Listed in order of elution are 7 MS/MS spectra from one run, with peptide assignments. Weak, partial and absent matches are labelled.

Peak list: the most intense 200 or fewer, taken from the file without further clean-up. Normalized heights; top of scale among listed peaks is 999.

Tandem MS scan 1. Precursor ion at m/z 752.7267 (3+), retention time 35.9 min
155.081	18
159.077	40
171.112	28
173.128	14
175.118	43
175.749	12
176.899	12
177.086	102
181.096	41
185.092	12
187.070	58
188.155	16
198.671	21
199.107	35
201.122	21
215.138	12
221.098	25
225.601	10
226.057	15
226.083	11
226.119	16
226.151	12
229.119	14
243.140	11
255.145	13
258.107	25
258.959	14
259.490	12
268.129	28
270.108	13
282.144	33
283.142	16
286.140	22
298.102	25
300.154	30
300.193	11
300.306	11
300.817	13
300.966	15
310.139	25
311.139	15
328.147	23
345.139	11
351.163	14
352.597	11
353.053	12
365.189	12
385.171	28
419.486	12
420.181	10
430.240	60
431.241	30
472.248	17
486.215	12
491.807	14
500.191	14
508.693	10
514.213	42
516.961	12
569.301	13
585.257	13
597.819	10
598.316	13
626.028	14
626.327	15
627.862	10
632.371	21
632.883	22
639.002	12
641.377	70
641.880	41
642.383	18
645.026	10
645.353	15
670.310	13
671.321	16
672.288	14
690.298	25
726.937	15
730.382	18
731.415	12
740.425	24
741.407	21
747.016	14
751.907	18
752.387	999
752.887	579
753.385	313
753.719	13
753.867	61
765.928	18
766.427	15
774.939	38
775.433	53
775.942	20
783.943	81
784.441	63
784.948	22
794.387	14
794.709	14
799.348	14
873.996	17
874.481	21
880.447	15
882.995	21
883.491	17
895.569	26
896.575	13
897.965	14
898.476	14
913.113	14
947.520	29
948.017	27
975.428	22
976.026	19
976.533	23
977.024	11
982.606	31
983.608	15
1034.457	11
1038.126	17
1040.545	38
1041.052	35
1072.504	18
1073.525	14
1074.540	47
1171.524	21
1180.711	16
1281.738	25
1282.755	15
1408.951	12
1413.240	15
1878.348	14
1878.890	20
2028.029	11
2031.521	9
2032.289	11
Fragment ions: 177.086 [y2+], 690.298 [y7+], 975.428 [y10+], 215.138 [b2+], 895.569 [b8+], 982.606 [b9+], 491.807 [b9++], 1180.711 [b11+], 1281.738 [b12+], 641.377 [b12++], 740.425 [b14++], 783.943 [b15++], 882.995 [b17++], 947.520 [b18++], 976.026 [b19++], 1040.545 [b20++], 159.077 [y2-H2O+], 345.139 [y4-H2O+], 672.288 [y7-H2O+], 632.371 [b12-H2O++], 731.415 [b14-H2O++], 774.939 [b15-H2O++], 775.433 [b15-NH3++], 873.996 [b17-H2O++], 874.481 [b17-NH3++], 258.107 [internal GEA], 268.129 [internal SPT-H2O], 282.144 [internal PTT-H2O], 286.140 [internal SPT], 300.154 [internal PTT], 300.193 [internal VTV], 310.139 [internal PTE-H2O], 328.147 [internal PTE], 385.171 [internal PTEG], 514.213 [internal PTEGE], 641.880 [b12++ isotope], 642.383 [b12++ 2nd isotope], 784.441 [b15++ isotope], 784.948 [b15++ 2nd isotope], 883.491 [b17++ isotope], 896.575 [b8+ isotope], 948.017 [b18++ isotope], 976.533 [b19++ isotope], 983.608 [b9+ isotope], 1041.052 [b20++ isotope]
Call: ITRKPVTVSPTTPTSPTEGEAS (0.99)
Formula: C96H162N26O36 | Cleavages seen: 11 of 21 | Precursor neutral mass: 2255.158 Da

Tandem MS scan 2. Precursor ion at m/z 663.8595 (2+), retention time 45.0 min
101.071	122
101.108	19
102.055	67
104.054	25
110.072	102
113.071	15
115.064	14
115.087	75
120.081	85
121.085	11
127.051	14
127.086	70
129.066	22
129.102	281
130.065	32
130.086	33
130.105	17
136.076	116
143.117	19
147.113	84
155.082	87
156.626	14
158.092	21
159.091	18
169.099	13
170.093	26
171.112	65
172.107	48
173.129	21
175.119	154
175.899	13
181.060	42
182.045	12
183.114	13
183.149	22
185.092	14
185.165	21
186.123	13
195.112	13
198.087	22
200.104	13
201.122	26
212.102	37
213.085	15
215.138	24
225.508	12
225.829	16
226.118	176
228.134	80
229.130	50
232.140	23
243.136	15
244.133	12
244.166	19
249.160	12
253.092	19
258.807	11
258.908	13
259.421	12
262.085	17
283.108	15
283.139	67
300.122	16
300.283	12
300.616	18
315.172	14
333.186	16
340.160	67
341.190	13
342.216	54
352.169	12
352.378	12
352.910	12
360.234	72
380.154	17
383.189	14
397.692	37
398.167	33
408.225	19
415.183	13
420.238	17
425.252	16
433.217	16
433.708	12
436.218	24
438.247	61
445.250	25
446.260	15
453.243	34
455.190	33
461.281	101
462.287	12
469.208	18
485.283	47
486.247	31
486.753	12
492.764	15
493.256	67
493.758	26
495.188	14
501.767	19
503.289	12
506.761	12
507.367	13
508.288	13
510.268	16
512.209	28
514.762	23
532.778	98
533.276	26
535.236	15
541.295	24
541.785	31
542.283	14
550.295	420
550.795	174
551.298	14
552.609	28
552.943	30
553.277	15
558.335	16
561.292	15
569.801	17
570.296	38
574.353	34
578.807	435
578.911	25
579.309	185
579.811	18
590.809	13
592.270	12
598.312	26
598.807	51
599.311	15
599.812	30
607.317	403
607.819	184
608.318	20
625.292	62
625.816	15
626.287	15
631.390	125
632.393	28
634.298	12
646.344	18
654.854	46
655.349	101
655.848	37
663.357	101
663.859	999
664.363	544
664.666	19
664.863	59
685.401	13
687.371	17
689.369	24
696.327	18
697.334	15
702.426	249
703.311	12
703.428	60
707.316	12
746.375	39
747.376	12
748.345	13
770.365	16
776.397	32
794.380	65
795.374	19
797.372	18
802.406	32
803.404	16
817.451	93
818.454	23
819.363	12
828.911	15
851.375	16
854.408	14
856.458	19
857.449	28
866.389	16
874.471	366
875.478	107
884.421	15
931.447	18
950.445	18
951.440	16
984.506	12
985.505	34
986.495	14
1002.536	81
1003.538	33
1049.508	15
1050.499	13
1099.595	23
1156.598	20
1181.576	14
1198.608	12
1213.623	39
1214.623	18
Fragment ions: 175.119 [y1+], 631.390 [y6+], 702.426 [y7+], 512.209 [b5+], 625.292 [b6+], 696.327 [b7+], 854.408 [b9+], 158.092 [y1-NH3+], 685.401 [y7-NH3+], 102.055 [a1+], 654.854 [parent-H2O++], 655.349 [parent-NH3++], 663.859 [parent++], 101.108 [imm. K], 110.072 [imm. H], 632.393 [y6+ isotope], 655.848 [parent-NH3++ isotope], 664.363 [parent++ isotope], 664.863 [parent++ 2nd isotope], 697.334 [b7+ isotope], 703.428 [y7+ isotope]
Call: EHASSLASAGLKR (0.75); HEASSLASAGLKR (0.10)
The order of two neighbouring residues is in doubt.
Precursor neutral mass: 1325.704 Da

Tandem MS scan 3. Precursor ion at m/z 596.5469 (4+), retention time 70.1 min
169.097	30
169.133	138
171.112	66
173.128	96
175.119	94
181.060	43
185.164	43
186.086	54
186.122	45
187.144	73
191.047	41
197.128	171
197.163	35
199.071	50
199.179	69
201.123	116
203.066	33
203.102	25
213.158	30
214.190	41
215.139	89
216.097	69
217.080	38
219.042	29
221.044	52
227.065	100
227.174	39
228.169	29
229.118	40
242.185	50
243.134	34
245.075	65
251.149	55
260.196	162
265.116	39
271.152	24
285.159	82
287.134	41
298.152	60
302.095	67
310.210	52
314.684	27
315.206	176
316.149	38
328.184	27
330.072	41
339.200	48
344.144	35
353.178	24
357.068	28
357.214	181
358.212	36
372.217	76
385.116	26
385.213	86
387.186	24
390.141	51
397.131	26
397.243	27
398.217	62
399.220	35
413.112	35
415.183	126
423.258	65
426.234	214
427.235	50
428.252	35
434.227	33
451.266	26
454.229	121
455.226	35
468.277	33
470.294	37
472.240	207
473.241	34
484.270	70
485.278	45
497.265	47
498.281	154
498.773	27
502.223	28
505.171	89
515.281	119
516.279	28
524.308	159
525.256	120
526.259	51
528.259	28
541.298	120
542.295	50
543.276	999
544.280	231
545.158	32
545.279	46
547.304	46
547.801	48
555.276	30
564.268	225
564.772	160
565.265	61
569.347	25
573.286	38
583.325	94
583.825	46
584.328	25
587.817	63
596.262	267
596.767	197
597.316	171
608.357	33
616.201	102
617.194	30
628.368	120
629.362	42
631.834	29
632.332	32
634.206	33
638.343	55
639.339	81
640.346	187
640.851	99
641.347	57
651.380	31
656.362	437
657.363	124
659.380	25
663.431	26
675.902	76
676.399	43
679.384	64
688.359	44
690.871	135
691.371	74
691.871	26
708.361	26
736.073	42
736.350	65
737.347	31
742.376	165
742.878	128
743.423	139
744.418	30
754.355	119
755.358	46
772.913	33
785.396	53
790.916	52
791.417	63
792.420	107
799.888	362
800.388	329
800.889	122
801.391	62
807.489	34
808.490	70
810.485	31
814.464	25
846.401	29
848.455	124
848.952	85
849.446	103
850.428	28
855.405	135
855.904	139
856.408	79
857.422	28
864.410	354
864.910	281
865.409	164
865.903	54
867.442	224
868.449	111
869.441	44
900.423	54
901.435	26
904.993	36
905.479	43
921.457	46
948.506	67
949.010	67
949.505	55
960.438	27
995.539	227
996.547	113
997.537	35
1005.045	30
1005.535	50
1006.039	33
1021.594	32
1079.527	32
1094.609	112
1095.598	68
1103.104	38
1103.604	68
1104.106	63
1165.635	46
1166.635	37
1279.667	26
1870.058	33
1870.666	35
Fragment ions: 260.196 [y2+], 423.258 [y3+], 524.308 [y4+], 639.339 [y5+], 754.355 [y6+], 867.442 [y7+], 434.227 [y7++], 995.539 [y8+], 1094.609 [y9+], 547.801 [y9++], 1165.635 [y10+], 583.325 [y10++], 640.346 [y11++], 690.871 [y12++], 742.376 [y13++], 799.888 [y14++], 864.410 [y15++], 242.185 [b2+], 357.214 [b3+], 472.240 [b4+], 543.276 [b5+], 656.362 [b6+], 785.396 [b7+], 900.423 [b8+], 502.223 [b9++], 736.350 [y6-H2O+], 850.428 [y7-NH3+], 631.834 [y11-NH3++], 855.405 [y15-H2O++], 339.200 [b3-H2O+], 454.229 [b4-H2O+], 638.343 [b6-H2O+], 214.190 [a2+], 515.281 [a5+], 628.368 [a6+], 171.112 [internal AV], 186.086 [internal NA], 191.047 [internal DC-CO], 199.071 [internal DT-H2O], 201.123 [internal LD-CO], 215.139 [internal IE-CO], 216.097 [internal TN], 217.080 [internal DT], 219.042 [internal DC], 227.065 [internal ED-H2O], 228.169 [internal VK], 229.118 [internal LD], 243.134 [internal IE], 245.075 [internal ED], 265.116 [internal TY], 287.134 [internal TNA], 344.144 [internal LDD], 390.141 [internal CTNA], 415.183 [internal LDDA], 473.241 [b4+ isotope], 544.280 [b5+ isotope], 545.279 [b5+ 2nd isotope], 583.825 [y10++ isotope], 584.328 [y10++ 2nd isotope], 632.332 [y11-NH3++ isotope], 640.851 [y11++ isotope], 657.363 [b6+ isotope], 691.371 [y12++ isotope], 691.871 [y12++ 2nd isotope], 737.347 [y6-H2O+ isotope], 742.878 [y13++ isotope], 755.358 [y6+ isotope], 800.388 [y14++ isotope], 800.889 [y14++ 2nd isotope], 801.391 [y14++ 3rd isotope], 855.904 [y15-H2O++ isotope], 856.408 [y15-H2O++ 2nd isotope], 864.910 [y15++ isotope], 865.409 [y15++ 2nd isotope], 865.903 [y15++ 3rd isotope], 868.449 [y7+ isotope], 996.547 [y8+ isotope], 1166.635 [y10+ isotope]
Call: KLDDAIEDCTNAVKLDDTYIK (0.99)
Formula: C102H167N25O38S | Cleavages seen: 18 of 20 | Precursor neutral mass: 2382.158 Da

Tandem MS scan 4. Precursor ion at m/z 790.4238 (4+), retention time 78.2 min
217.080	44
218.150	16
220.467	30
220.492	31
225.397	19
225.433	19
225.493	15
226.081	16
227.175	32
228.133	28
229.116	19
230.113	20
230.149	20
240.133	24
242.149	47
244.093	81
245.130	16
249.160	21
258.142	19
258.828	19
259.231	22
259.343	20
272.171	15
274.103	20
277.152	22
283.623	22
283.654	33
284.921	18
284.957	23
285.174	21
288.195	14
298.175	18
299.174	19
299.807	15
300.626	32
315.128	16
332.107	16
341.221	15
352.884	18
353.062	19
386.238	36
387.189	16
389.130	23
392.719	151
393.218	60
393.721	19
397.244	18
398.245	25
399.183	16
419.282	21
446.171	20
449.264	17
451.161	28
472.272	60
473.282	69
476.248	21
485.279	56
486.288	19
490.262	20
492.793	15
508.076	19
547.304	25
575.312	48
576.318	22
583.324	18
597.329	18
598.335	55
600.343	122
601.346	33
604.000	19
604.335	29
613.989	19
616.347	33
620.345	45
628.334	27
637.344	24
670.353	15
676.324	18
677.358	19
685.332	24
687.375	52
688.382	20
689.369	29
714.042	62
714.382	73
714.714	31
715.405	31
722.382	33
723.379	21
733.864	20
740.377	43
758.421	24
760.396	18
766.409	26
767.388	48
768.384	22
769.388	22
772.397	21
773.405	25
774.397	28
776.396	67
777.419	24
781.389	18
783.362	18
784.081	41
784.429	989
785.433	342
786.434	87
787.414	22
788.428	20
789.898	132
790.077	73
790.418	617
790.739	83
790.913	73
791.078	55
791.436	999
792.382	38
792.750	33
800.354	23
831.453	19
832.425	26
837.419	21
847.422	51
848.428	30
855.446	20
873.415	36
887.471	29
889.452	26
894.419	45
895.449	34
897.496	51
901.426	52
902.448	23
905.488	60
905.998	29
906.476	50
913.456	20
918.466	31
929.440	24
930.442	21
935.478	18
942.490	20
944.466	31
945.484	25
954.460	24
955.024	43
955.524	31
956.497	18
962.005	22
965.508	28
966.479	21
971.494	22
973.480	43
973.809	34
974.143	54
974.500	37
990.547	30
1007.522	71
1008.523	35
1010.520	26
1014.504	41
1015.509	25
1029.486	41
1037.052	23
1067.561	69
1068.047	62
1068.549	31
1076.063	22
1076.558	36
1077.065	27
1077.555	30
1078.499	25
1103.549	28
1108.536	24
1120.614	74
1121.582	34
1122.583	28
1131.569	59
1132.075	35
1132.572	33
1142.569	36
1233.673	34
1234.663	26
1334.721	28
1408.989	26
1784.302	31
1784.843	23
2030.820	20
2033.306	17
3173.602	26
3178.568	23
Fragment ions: 600.343 [y5+], 687.375 [y6+], 784.429 [y7+], 392.719 [y7++], 897.496 [y8+], 449.264 [y8++], 1076.558 [y20++], 476.248 [b4+], 575.312 [b5+], 722.382 [b6+], 894.419 [b8+], 1007.522 [b9+], 1120.614 [b10+], 1233.673 [b11+], 1334.721 [b12+], 597.329 [b16+++], 1067.561 [b20++], 1131.569 [b21++], 485.279 [y4-H2O+], 583.324 [y5-NH3+], 670.353 [y6-NH3+], 766.409 [y7-H2O+], 767.388 [y7-NH3+], 1068.047 [y20-NH3++], 230.113 [b4-NH3++], 965.508 [b18-H2O++], 790.418 [parent++++], 227.175 [internal LL], 229.116 [internal EV], 230.149 [internal TK], 240.133 [internal KE-H2O], 242.149 [internal QL], 244.093 [internal DQ], 258.142 [internal KE], 274.103 [internal SAD], 298.175 [internal LPS], 315.128 [internal ADQ], 399.183 [internal PTEA], 393.218 [y7++ isotope], 393.721 [y7++ 2nd isotope], 576.318 [b5+ isotope], 601.346 [y5+ isotope], 688.382 [y6+ isotope], 723.379 [b6+ isotope], 768.384 [y7-NH3+ isotope], 769.388 [y7-NH3+ 2nd isotope], 785.433 [y7+ isotope], 786.434 [y7+ 2nd isotope], 1008.523 [b9+ isotope], 1068.549 [y20-NH3++ isotope], 1077.065 [y20++ isotope], 1132.075 [b21++ isotope], 1132.572 [b21++ 2nd isotope]
Call: AFKEVFGDLLLTKPTEASADQLPSPSQLR (0.90)
Formula: C142H228N36O45 | Cleavages seen: 14 of 28 | Precursor neutral mass: 3157.666 Da

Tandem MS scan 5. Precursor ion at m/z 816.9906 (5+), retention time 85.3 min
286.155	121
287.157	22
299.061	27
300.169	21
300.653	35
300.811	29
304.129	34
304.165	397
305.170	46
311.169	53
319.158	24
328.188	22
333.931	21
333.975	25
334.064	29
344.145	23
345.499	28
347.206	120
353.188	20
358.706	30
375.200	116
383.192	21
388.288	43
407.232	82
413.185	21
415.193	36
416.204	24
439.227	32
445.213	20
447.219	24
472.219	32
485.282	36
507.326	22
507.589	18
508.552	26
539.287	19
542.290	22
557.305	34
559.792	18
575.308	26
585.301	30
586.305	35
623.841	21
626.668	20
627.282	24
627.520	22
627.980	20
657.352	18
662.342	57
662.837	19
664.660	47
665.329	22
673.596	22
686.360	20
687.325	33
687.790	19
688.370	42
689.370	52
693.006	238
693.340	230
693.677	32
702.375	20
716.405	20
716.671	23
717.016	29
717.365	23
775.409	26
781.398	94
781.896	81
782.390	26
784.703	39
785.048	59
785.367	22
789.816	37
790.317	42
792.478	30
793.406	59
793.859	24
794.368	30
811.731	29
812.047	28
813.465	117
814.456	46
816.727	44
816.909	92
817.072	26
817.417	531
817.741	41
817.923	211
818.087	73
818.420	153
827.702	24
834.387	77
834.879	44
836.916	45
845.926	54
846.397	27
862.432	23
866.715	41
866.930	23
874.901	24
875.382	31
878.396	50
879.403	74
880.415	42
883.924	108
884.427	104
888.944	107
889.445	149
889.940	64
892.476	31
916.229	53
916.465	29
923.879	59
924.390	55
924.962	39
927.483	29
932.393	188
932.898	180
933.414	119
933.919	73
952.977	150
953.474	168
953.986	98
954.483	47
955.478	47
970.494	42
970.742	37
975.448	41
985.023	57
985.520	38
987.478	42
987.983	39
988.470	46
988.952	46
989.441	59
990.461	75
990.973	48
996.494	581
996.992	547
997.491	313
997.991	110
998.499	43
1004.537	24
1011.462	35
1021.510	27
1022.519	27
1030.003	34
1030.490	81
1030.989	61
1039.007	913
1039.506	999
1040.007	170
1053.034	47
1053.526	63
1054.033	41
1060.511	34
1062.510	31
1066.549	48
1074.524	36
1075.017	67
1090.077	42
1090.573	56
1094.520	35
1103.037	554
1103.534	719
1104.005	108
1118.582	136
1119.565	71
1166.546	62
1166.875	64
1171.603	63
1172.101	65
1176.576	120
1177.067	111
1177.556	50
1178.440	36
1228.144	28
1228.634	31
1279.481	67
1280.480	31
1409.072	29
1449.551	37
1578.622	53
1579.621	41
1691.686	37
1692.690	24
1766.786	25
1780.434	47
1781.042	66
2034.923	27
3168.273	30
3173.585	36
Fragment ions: 388.288 [y3+], 892.476 [y8+], 1021.510 [y9+], 1118.582 [y10+], 559.792 [y10++], 623.841 [y11++], 688.370 [y12++], 781.398 [y13++], 888.944 [y15++], 952.977 [y17++], 996.494 [y18++], 664.660 [y18+++], 1053.034 [y19++], 1060.511 [y27+++], 286.155 [b2+], 415.193 [b3+], 472.219 [b4+], 585.301 [b5+], 686.360 [b6+], 932.393 [b15++], 988.952 [b16++], 988.470 [b25+++], 836.916 [y14-NH3++], 987.478 [y18-H2O++], 557.305 [a5+], 287.157 [b2+ isotope], 781.896 [y13++ isotope], 889.445 [y15++ isotope], 889.940 [y15++ 2nd isotope], 932.898 [b15++ isotope], 953.474 [y17++ isotope], 987.983 [y18-H2O++ isotope], 996.992 [y18++ isotope], 997.491 [y18++ 2nd isotope], 997.991 [y18++ 3rd isotope], 1022.519 [y9+ isotope]
Call: WVEGITSEGYHYYYDLISGASQWEKPEGFQGDLKK (0.90)
Formula: C189H266N44O58 | Cleavages seen: 18 of 34 | Precursor neutral mass: 4079.917 Da

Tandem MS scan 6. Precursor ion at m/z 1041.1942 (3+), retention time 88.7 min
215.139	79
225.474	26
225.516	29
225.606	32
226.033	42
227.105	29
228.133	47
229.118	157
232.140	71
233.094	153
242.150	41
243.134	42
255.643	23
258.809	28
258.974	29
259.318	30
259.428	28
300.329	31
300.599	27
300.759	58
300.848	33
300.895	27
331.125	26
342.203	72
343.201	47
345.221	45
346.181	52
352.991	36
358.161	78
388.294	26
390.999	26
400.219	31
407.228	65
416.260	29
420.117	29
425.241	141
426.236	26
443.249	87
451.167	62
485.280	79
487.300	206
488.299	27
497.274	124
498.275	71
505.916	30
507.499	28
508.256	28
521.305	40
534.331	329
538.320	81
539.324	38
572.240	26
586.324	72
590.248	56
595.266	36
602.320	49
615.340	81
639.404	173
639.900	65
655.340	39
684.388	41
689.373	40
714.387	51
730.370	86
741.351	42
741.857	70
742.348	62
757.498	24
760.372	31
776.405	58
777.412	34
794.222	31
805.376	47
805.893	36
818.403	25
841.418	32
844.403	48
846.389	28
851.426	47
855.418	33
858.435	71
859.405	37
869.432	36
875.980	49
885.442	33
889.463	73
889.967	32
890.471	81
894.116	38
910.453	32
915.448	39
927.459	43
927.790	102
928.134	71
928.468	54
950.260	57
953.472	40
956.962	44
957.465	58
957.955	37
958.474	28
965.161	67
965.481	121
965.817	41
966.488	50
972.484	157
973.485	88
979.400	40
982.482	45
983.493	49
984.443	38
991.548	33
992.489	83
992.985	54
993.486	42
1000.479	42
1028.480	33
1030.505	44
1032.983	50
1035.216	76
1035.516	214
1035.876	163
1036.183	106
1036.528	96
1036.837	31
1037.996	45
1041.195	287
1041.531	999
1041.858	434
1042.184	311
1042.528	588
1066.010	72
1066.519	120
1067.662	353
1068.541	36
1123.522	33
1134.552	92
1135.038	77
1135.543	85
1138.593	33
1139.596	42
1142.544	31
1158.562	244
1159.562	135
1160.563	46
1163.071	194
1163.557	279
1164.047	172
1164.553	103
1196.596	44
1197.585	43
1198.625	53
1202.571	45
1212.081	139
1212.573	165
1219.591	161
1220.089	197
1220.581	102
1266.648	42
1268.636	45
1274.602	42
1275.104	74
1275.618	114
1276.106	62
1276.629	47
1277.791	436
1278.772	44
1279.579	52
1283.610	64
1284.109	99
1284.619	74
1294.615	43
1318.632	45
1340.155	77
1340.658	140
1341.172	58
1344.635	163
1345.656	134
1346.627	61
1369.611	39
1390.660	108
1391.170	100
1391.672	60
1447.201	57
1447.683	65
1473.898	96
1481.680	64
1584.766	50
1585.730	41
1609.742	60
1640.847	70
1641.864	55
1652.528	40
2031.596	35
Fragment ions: 232.140 [y2+], 345.221 [y3+], 416.260 [y4+], 487.300 [y5+], 602.320 [y6+], 730.370 [y7+], 858.435 [y8+], 972.484 [y9+], 1158.562 [y10+], 1344.635 [y11+], 1481.680 [y12+], 741.351 [y12++], 1609.742 [y14+], 805.376 [y14++], 956.962 [y17++], 992.489 [y18++], 1066.010 [y19++], 1134.552 [y20++], 1163.071 [y21++], 1219.591 [y22++], 1283.610 [y23++], 1340.155 [y24++], 1390.660 [y25++], 927.459 [y25+++], 1447.201 [y26++], 229.118 [b2+], 342.203 [b3+], 443.249 [b4+], 684.388 [b6+], 991.548 [b9+], 1640.847 [b16+], 889.463 [b17++], 1196.596 [b21++], 841.418 [y8-NH3+], 846.389 [y15-NH3++], 983.493 [y18-H2O++], 1274.602 [y23-H2O++], 1275.104 [y23-NH3++], 425.241 [b4-H2O+], 538.320 [b5-H2O+], 776.405 [b15-H2O++], 1035.516 [parent-NH3+++], 1041.195 [parent+++], 228.133 [internal VGA], 242.150 [internal ALG], 488.299 [y5+ isotope], 539.324 [b5-H2O+ isotope], 741.857 [y12++ isotope], 889.967 [b17++ isotope], 927.790 [y25+++ isotope], 957.465 [y17++ isotope], 973.485 [y9+ isotope], 992.985 [y18++ isotope], 993.486 [y18++ 2nd isotope], 1041.531 [parent+++ isotope], 1041.858 [parent+++ 2nd isotope], 1042.184 [parent+++ 3rd isotope], 1066.519 [y19++ isotope], 1159.562 [y10+ isotope], 1160.563 [y10+ 2nd isotope], 1220.089 [y22++ isotope], 1220.581 [y22++ 2nd isotope], 1284.109 [y23++ isotope], 1284.619 [y23++ 2nd isotope], 1340.658 [y24++ isotope], 1391.170 [y25++ isotope], 1391.672 [y25++ 2nd isotope], 1641.864 [b16+ isotope]
Call: EVLTLQLGHFAGFVGAHWWNQQDAALGR (0.99)
Formula: C144H209N41O38 | Cleavages seen: 22 of 27 | Precursor neutral mass: 3120.561 Da

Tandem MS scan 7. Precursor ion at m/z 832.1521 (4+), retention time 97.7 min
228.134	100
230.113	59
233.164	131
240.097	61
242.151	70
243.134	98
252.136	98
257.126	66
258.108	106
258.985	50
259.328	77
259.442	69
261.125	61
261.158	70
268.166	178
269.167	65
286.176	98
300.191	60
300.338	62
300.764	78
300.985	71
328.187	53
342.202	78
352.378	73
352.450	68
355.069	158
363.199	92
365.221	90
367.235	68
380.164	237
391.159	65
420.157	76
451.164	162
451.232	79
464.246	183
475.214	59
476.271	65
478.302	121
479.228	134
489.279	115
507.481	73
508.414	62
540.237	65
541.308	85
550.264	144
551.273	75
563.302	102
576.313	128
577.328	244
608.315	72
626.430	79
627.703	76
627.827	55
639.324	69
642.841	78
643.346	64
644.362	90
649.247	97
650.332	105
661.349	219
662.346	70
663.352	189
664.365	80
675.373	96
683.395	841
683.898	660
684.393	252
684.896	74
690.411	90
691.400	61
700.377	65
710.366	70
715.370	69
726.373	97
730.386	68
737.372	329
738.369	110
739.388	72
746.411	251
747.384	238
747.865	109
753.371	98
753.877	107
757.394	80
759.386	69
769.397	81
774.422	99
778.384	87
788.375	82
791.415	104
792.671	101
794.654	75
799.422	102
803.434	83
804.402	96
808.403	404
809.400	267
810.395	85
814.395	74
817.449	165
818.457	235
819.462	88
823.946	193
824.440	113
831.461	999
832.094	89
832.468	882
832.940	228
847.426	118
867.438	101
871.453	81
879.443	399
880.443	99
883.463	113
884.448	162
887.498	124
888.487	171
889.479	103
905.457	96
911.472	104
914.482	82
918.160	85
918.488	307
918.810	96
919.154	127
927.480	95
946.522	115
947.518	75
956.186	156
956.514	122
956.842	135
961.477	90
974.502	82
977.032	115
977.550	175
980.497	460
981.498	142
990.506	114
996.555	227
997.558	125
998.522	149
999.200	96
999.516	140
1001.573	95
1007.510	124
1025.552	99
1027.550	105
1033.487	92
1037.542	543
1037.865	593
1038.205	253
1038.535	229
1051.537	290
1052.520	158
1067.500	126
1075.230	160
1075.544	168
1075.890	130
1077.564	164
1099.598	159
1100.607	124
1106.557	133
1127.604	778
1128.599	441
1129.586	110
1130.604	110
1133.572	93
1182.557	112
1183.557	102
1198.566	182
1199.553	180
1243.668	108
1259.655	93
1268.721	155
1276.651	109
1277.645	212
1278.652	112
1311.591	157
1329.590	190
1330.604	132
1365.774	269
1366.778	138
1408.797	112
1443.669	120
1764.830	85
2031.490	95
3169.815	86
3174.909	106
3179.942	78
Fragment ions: 363.199 [y3+], 464.246 [y4+], 577.328 [y5+], 690.411 [y6+], 818.457 [y7+], 946.522 [y8+], 1077.564 [y9+], 747.384 [y13++], 644.362 [b6+], 791.415 [b7+], 1198.566 [b10+], 1329.590 [b11+], 1277.645 [y11-H2O+], 639.324 [y11-H2O++], 715.370 [y13-CH4SO++], 1311.591 [b11-H2O+], 819.462 [y7+ isotope], 947.518 [y8+ isotope], 1278.652 [y11-H2O+ isotope], 1330.604 [b11+ isotope]
Call: KTVVSEFYDEMIFQDPTAM[Oxidation]MQQLLTTSR (0.80); KTVVSEFYDEMIFQDPTAMM[Oxidation]QQLLTTSR (0.05)
Too few site-determining ions to place the modification firmly.
Precursor neutral mass: 3324.579 Da
Apparently also in the isolation window: LCYVALDFEQEMATAASSSSLEK/3 at m/z 831.72, with 380.164 [b3+], 476.271 [y4+], 479.228 [b4+], 550.264 [b5+], 563.302 [y5+], 650.332 [y6+], 663.352 [b6+], 808.403 [y8+], 879.443 [y9+], 1182.557 [y12+]

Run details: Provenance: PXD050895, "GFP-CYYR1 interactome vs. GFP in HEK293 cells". The sample under study is from Homo sapiens. The study asks which proteins interact with the previously uncharacterised protein CYYR1. HEK293 cells were transfected with GFP-CYYR1 or GFP alone, and lysates were purified on GFP-Trap resin and compared by label-free quantitative proteomics, with five biological replicates per condition. Sample conditions: strain: HEK293; material: cell lysate; extract: GFP-Trap affinity pull-down. Enzymatic digestion was performed using trypsin. For these measurements the instrument was Q Exactive HF-X and fragmentation was done by HCD.